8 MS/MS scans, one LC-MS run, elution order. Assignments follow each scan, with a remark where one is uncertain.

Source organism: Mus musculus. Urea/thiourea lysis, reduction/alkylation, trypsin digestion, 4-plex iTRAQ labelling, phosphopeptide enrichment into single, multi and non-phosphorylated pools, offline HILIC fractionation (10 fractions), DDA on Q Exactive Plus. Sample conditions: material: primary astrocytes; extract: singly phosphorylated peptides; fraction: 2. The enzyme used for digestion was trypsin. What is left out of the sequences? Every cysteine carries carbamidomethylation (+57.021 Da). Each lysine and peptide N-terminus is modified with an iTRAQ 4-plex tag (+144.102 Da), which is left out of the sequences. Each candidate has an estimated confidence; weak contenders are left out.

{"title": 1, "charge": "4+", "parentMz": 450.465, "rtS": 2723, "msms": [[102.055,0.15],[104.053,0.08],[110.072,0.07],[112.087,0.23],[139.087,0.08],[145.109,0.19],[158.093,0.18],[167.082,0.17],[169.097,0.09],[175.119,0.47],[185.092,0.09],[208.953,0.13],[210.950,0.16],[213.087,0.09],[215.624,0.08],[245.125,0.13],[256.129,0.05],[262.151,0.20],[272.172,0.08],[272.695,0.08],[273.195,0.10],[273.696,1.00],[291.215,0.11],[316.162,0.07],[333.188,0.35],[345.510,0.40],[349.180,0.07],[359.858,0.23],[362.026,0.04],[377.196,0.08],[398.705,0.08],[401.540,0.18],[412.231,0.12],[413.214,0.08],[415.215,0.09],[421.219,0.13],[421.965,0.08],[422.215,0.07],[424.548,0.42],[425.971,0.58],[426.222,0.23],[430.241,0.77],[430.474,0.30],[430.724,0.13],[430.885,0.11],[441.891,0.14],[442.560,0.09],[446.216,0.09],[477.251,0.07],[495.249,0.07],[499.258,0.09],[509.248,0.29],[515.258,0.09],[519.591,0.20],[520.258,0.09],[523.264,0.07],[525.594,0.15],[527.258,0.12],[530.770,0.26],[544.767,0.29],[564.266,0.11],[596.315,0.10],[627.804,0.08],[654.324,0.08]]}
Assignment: MTSERERAPS[+79.9663]PASR - 90%; alternatively MTS[+79.9663]ERERAPSPASR - 5%
Formula: C66[13C]3H120N24[15N]O27PS
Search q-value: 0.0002
Residues the ladder does not order: M1-T2, S3-R7, A8-P9
Interpreted peaks (top candidate): {"102.055": "imm E", "104.053": "imm M", "112.087": "imm R-NH3", "145.109": "cleaved tag", "158.093": "y1-NH3", "169.097": "int AP", "175.119": "y1", "215.624": "y4++", "245.125": "y2-NH3", "256.129": "int PAS", "262.151": "y2", "316.162": "y3-NH3", "333.188": "y3", "345.510": "b7+++", "377.196": "b2", "401.540": "b9+++", "412.231": "y4-H2O", "413.214": "y4-NH3", "425.971": "precursor-H3PO4++++", "426.222": "precursor-H3PO4++++ M+1", "430.241": "y4", "499.258": "y5-H3PO4", "509.248": "b7-NH3++", "544.767": "b8-NH3++", "596.315": "y6-H3PO4"}

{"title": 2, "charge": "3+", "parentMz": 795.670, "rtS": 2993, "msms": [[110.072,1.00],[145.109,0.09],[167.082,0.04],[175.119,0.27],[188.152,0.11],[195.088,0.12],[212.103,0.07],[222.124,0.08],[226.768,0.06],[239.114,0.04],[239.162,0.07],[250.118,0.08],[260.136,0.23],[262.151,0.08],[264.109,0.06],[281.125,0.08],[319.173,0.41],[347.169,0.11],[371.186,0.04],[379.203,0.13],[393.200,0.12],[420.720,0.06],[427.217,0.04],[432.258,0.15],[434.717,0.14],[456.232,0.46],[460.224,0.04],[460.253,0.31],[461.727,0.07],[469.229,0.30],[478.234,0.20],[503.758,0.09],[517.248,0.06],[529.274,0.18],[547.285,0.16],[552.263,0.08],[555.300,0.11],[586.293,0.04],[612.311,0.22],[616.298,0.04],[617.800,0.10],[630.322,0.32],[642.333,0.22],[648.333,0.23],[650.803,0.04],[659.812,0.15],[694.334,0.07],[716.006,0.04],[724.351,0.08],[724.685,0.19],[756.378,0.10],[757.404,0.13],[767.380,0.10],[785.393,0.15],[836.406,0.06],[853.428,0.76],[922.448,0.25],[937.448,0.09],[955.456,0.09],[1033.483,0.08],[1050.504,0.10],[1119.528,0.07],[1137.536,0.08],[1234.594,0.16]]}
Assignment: DSLSTHTS[+79.9663]PSQS[+79.9663]PNSVHGSR - 60%; alternatively DSLSTHT[+79.9663]SPSQS[+79.9663]PNSVHGSR - 40%
Interpreted peaks (top candidate): {"110.072": "imm H", "145.109": "cleaved tag", "175.119": "y1", "195.088": "int HG", "212.103": "int PN", "239.114": "int TH", "260.136": "b1", "262.151": "y2", "319.173": "y3", "347.169": "b2", "393.200": "b6++", "427.217": "y8++", "432.258": "a3", "434.717": "b7-H2O++", "456.232": "y4", "460.253": "b3", "461.727": "y9-H3PO4++", "478.234": "b8-H3PO4++", "529.274": "b4-H2O", "547.285": "b4", "555.300": "y5", "617.800": "y12-H3PO4++", "630.322": "b5-H2O", "642.333": "y6", "648.333": "b5", "756.378": "y7", "767.380": "b6-H2O", "785.393": "b6", "836.406": "y8-NH3", "853.428": "y8", "922.448": "y9-H3PO4", "955.456": "b8-H3PO4", "1050.504": "y10-H3PO4", "1137.536": "y11-H3PO4", "1234.594": "y12-H3PO4"}

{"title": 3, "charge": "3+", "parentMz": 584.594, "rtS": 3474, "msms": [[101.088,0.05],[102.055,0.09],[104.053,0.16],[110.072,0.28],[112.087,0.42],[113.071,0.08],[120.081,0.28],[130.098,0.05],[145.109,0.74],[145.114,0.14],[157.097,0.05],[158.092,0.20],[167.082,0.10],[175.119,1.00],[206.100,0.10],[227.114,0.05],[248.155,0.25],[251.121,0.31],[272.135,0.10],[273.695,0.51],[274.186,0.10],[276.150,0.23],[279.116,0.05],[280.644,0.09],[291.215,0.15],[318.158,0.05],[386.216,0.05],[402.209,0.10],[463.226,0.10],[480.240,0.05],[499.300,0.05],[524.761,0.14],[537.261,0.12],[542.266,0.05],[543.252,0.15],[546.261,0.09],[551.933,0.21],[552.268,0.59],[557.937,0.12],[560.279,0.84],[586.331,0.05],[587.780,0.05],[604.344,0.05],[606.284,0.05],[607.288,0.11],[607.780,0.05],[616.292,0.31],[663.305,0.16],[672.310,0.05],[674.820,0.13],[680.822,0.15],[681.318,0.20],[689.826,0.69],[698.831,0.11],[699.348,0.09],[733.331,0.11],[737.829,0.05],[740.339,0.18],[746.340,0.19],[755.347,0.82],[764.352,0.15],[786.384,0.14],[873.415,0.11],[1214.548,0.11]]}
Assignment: MFGGS[+79.9663]GTSSRPSSNR - 85%; alternatively MFGGSGT[+79.9663]SSRPSSNR - 5%; alternatively MFGGSGTS[+79.9663]SRPSSNR - 5%
Formula: C64[13C]3H111N23[15N]O27PS
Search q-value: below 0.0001
Residues the ladder does not order: F2-G3, G6-S8, S9-R10, S12-N14
Interpreted peaks (top candidate): {"104.053": "imm M", "112.087": "imm R-NH3", "120.081": "imm F", "145.109": "cleaved tag", "158.092": "y1-NH3", "175.119": "y1", "248.155": "a1", "272.135": "y2-NH3", "276.150": "b1", "280.644": "y5++", "402.209": "y7++", "463.226": "y4", "480.240": "b3", "524.761": "y10++", "537.261": "b4", "542.266": "y5-H2O", "543.252": "y5-NH3", "551.933": "precursor-H3PO4+++", "560.279": "y5", "587.780": "y12-H3PO4++", "606.284": "b5-H3PO4", "616.292": "y13-H3PO4++", "663.305": "b6-H3PO4", "689.826": "y14-H3PO4++", "699.348": "y6-NH3", "740.339": "b14-H3PO4++", "764.352": "b7-H3PO4", "786.384": "y7-NH3", "873.415": "y8-NH3"}

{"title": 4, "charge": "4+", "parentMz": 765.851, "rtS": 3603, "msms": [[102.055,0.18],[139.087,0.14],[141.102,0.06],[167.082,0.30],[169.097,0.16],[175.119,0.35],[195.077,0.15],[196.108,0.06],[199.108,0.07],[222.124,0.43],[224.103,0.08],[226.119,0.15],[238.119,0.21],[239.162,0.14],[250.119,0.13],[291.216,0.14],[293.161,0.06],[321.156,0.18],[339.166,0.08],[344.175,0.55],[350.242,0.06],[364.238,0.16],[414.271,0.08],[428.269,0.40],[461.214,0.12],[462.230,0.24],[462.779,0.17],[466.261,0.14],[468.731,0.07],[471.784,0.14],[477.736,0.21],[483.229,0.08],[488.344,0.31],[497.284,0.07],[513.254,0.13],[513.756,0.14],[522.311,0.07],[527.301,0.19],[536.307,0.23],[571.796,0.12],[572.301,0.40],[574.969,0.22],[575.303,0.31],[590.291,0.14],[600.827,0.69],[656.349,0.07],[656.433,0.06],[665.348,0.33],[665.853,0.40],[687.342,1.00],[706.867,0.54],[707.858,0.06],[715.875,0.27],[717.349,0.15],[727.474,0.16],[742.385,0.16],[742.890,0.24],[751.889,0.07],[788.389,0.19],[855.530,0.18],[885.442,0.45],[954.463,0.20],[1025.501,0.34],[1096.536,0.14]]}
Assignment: AKPAAQSEEETATS[+79.9663]PAAS[+79.9663]PTPQSAER - 50%; alternatively AKPAAQSEEET[+79.9663]ATSPAAS[+79.9663]PTPQSAER - 40%; alternatively AKPAAQSEEETAT[+79.9663]SPAAS[+79.9663]PTPQSAER - 5%
Interpreted peaks (top candidate): {"102.055": "imm E", "141.102": "int PA-CO", "169.097": "int PA", "175.119": "y1", "199.108": "int PT", "226.119": "int PQ", "344.175": "y6++", "364.238": "b5++", "428.269": "b6++", "462.230": "y4", "462.779": "b7-H2O++", "471.784": "b7++", "477.736": "y9-H3PO4++", "488.344": "b2", "513.254": "y10-H3PO4++", "513.756": "y10-H3PO4++ M+1", "527.301": "b8-H2O++", "536.307": "b8++", "590.291": "y5", "600.827": "b9++", "656.349": "b10-H2O++", "656.433": "b4", "665.348": "b10++", "665.853": "b10++ M+1", "687.342": "y6", "706.867": "b11-H2O++", "715.875": "b11++", "727.474": "b5", "742.385": "b12-H2O++", "742.890": "b12-H2O++ M+1", "788.389": "y7", "855.530": "b6", "885.442": "y8", "954.463": "y9-H3PO4", "1025.501": "y10-H3PO4", "1096.536": "y11-H3PO4"}

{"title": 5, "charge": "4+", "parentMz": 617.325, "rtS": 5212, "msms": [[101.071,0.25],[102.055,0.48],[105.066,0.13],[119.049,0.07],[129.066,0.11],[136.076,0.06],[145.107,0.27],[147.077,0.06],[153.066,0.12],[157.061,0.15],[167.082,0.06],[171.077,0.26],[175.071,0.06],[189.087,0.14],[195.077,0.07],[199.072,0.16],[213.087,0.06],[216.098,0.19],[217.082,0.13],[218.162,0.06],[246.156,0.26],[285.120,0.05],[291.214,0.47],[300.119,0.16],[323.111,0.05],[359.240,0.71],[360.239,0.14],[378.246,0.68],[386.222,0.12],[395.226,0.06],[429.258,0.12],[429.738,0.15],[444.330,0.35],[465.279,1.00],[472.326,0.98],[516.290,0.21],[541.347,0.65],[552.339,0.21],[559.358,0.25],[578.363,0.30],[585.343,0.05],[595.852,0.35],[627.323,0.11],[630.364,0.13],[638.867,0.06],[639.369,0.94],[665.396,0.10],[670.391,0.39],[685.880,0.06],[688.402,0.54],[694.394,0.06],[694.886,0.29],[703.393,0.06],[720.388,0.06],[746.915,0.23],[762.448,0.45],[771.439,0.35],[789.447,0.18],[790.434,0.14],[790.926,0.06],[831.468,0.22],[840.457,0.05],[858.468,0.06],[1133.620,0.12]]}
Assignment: TLLSETSSQSSKS[+79.9663]PSLSSK - 98%
Formula: C92[13C]9H177N25[15N]3O40P
Residues the ladder does not order: S7-S13
Interpreted peaks: {"101.071": "imm Q", "102.055": "imm E", "147.077": "int SS-CO", "157.061": "int SS-H2O", "171.077": "int TS-H2O", "175.071": "int SS", "189.087": "int TS", "199.072": "int SE-H2O", "216.098": "int SQ", "217.082": "int SE", "218.162": "a1", "246.156": "b1", "291.214": "y1", "359.240": "b2", "360.239": "y2-H2O", "378.246": "y2", "444.330": "a3", "465.279": "y3", "472.326": "b3", "541.347": "b4-H2O", "552.339": "y8-H3PO4++", "559.358": "b4", "578.363": "y4", "595.852": "y9-H3PO4++", "639.369": "y10-H3PO4++", "665.396": "y5", "670.391": "b5-H2O", "688.402": "b5", "703.393": "y11-H3PO4++", "746.915": "y12-H3PO4++", "762.448": "y6", "771.439": "b6-H2O", "789.447": "b6", "790.434": "y13-H3PO4++", "831.468": "y7-H3PO4", "858.468": "b7-H2O"}

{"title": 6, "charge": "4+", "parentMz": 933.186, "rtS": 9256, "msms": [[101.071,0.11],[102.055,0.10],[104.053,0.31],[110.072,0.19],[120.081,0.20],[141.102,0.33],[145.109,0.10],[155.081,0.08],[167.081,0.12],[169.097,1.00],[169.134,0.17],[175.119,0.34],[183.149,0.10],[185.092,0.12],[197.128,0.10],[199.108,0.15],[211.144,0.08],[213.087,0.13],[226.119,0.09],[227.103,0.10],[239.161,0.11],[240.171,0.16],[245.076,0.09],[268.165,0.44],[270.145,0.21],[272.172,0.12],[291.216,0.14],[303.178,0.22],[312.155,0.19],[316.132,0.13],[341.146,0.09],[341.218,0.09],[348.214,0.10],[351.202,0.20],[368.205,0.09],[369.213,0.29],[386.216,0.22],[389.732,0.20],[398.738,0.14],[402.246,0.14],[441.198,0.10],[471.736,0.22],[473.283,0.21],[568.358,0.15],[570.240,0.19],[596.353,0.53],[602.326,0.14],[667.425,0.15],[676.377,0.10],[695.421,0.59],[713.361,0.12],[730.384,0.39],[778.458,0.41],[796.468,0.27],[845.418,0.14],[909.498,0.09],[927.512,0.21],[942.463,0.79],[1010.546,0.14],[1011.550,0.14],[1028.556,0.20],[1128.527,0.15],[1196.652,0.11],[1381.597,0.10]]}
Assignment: GPSPLVTMTPAVPAVT[+79.9663]PVDEESSDGEPDQEAVQR - 55%; alternatively GPSPLVTMTPAVPAVTPVDEES[+79.9663]SDGEPDQEAVQR - 15%; alternatively GPSPLVTMTPAVPAVTPVDEESS[+79.9663]DGEPDQEAVQR - 15%
Interpreted peaks (top candidate): {"101.071": "imm Q", "102.055": "imm E", "104.053": "imm M", "141.102": "int PA-CO", "145.109": "cleaved tag", "167.081": "int PS-H2O", "169.097": "int PA", "169.134": "int VP-CO", "175.119": "y1", "183.149": "int PL-CO", "185.092": "int PS", "197.128": "int VP", "199.108": "int TP", "211.144": "int PL", "213.087": "int PD", "227.103": "int EP", "245.076": "int DE", "268.165": "int PAV", "270.145": "int TPA", "303.178": "y2", "312.155": "int PVD", "341.146": "int PDQ", "368.205": "b3-H2O", "369.213": "int TPAV", "386.216": "b3", "402.246": "y3", "441.198": "int PVDE", "471.736": "y8++", "473.283": "y4", "568.358": "a5", "570.240": "int PVDEE", "596.353": "b5", "602.326": "y5", "667.425": "a6", "695.421": "b6", "713.361": "y6-NH3", "730.384": "y6", "778.458": "b7-H2O", "796.468": "b7", "845.418": "y7", "909.498": "b8-H2O", "927.512": "b8", "942.463": "y8", "1010.546": "b9-H2O", "1011.550": "b9-H2O M+1", "1028.556": "b9", "1128.527": "y10", "1196.652": "b11"}

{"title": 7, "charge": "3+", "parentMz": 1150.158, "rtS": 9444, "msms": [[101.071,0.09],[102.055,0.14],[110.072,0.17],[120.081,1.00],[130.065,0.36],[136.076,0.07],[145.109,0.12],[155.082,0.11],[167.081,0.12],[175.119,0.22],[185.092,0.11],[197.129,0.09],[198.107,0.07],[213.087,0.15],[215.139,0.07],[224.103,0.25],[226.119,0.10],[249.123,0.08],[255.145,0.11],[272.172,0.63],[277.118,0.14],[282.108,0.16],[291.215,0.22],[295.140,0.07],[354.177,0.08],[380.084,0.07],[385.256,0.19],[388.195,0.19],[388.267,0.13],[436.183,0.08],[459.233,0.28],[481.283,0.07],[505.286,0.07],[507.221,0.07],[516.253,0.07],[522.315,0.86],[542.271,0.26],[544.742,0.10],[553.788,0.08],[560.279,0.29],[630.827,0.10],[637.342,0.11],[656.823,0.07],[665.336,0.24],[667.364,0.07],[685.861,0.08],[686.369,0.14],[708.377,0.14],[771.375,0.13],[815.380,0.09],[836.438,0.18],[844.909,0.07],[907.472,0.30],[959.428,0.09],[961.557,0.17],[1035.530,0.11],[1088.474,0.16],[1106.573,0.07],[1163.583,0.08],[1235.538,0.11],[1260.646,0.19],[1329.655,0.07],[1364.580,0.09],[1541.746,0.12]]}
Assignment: GGEATWS[+79.9663]GSEFEISFPDS[+79.9663]PGAQAQADHLPR - 65%; alternatively GGEATWSGS[+79.9663]EFEISFPDS[+79.9663]PGAQAQADHLPR - 30%
Interpreted peaks (top candidate): {"101.071": "imm Q", "102.055": "imm E", "110.072": "imm H", "120.081": "imm F", "145.109": "cleaved tag", "155.082": "int PG", "175.119": "y1", "185.092": "int PD-CO", "213.087": "int PD", "226.119": "int PGA", "249.123": "int EF-CO", "255.145": "y2-NH3", "272.172": "y2", "277.118": "int EF", "354.177": "int PGAQ", "380.084": "int PDS[+79.9663]", "385.256": "y3", "388.195": "b3", "459.233": "b4", "505.286": "y4-NH3", "522.315": "y4", "542.271": "b5-H2O", "553.788": "y10++", "560.279": "b5", "630.827": "y12++", "637.342": "y5", "665.336": "y13-H3PO4++", "708.377": "y6", "771.375": "y15-H3PO4++", "815.380": "b7-H3PO4", "836.438": "y7", "844.909": "y16-H3PO4++", "907.472": "y8", "959.428": "b9-H3PO4", "1035.530": "y9", "1088.474": "b10-H3PO4", "1106.573": "y10", "1163.583": "y11", "1235.538": "b11-H3PO4", "1260.646": "y12", "1329.655": "y13-H3PO4", "1364.580": "b12-H3PO4", "1541.746": "y15-H3PO4"}

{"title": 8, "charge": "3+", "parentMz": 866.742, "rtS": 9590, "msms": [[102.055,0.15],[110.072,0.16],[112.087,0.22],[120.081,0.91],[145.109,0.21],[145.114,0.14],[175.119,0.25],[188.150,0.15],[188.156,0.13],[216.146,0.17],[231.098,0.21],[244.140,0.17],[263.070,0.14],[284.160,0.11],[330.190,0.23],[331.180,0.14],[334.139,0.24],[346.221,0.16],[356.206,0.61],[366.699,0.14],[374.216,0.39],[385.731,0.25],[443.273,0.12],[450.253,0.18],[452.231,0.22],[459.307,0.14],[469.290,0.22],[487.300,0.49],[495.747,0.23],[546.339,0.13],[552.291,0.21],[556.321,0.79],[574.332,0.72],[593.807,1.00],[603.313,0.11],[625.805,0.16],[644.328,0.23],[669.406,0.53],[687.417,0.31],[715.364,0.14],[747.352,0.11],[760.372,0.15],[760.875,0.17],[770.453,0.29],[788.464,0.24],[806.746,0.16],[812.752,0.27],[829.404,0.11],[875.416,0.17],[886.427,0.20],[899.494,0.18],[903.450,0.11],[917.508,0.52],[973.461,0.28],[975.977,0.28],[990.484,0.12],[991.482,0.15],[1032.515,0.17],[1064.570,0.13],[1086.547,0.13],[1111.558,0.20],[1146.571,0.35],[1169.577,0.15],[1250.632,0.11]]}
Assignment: AGTLSITEFADM[+15.9949]LSGNAGGFRS[+79.9663]R - 99%
Formula: C104[13C]3H173N31[15N]O39PS
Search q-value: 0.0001
Residues the ladder does not order: G2-T3, A10-D11, M12-S22
Interpreted peaks: {"102.055": "imm E", "112.087": "imm R-NH3", "120.081": "imm F", "145.109": "cleaved tag", "175.119": "y1", "188.150": "a1", "216.146": "b1", "231.098": "int TE", "244.140": "y2-H3PO4", "263.070": "int DM[+15.9949]", "331.180": "y6-H3PO4++", "334.139": "int FAD", "346.221": "a3", "356.206": "b3-H2O", "366.699": "y7-H3PO4++", "374.216": "b3", "452.231": "y9-H3PO4++", "459.307": "a4", "469.290": "b4-H2O", "487.300": "b4", "495.747": "y10-H3PO4++", "546.339": "a5", "552.291": "y11-H3PO4++", "556.321": "b5-H2O", "574.332": "b5", "625.805": "y12-H3PO4++", "669.406": "b6-H2O", "687.417": "b6", "770.453": "b7-H2O", "788.464": "b7", "899.494": "b8-H2O", "903.450": "y9-H3PO4", "917.508": "b8", "990.484": "y10-H3PO4", "991.482": "y10-H3PO4 M+1", "1064.570": "b9", "1250.632": "b11"}